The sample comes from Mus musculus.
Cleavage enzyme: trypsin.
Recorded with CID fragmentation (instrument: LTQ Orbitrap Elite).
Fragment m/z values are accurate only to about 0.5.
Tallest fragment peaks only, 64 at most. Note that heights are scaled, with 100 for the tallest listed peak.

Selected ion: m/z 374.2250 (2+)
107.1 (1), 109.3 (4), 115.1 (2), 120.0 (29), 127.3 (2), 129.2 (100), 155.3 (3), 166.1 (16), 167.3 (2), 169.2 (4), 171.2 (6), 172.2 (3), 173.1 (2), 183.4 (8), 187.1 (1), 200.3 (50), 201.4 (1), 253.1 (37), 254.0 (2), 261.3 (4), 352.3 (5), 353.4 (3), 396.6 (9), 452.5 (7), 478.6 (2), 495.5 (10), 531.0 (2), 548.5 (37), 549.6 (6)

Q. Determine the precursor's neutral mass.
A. 746.435 Da, i.e. (m/z − 1.00728) × 2.

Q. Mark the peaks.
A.
y(1)	166.1
y(2)	253.1
y(3)	352.3
y(5)	548.5
b(2)	200.3
b(4)	396.6
b(5)	495.5
b(2)-NH3	183.4
b(5)-NH3	478.6
Imm-F	120.0
y(5) M+1	549.6

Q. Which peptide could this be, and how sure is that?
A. AKPVVSF, probable

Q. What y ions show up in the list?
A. y1, y2, y3 and y5.